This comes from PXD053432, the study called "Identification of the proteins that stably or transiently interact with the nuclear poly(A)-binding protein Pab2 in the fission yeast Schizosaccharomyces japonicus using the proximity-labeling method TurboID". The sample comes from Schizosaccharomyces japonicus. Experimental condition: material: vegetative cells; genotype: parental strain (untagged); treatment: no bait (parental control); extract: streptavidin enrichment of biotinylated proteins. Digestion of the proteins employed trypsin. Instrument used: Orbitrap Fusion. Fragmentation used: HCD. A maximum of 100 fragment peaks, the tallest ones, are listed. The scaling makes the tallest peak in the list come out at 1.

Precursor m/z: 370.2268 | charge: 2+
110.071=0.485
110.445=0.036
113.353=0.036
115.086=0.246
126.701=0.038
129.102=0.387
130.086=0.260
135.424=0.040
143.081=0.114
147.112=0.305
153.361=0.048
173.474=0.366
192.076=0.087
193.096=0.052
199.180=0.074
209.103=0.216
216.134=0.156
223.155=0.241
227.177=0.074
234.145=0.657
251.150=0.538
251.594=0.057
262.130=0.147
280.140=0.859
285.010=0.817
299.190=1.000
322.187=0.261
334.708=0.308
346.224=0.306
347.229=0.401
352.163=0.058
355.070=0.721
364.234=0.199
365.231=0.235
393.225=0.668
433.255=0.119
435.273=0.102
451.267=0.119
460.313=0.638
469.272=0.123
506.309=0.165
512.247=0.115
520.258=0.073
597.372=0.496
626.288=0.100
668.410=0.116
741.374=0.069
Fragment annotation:
y5++ 299.19
b3+ 280.14
b4+ 393.23
y2+ 234.15
y4+ 460.31
internal HL 251.15
y5+ 597.37
imm H 110.07
y3+ 347.23
y1-H2O+ 129.10
y6++ 334.71
y1+ 147.11
internal AHL 322.19
y1-NH3+ 130.09
a2+ 115.09
internal HL-CO 223.16
a4+ 365.23
internal AH 209.10
internal HLI 364.23
b5+ 506.31
y2-H2O+ 216.13
b3-H2O+ 262.13
internal HLIS 451.27
y6+ 668.41
b2+ 143.08
internal AHLI 435.27
internal LI 227.18
internal LI-CO 199.18
Suggested sequence: AAHLISK (prob. 0.99)
Calculated monoisotopic mass: 738.4388 Da; Precursor error: +0.3 ppm; Bond coverage: 6 of 6; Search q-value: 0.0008; Source protein: Multifunctional fusion protein (put2, B6K1X2); Location: 112-118; Species: Schizosaccharomyces japonicus; Neutral mass: 738.439 Da; Residues whose order the peaks leave open: none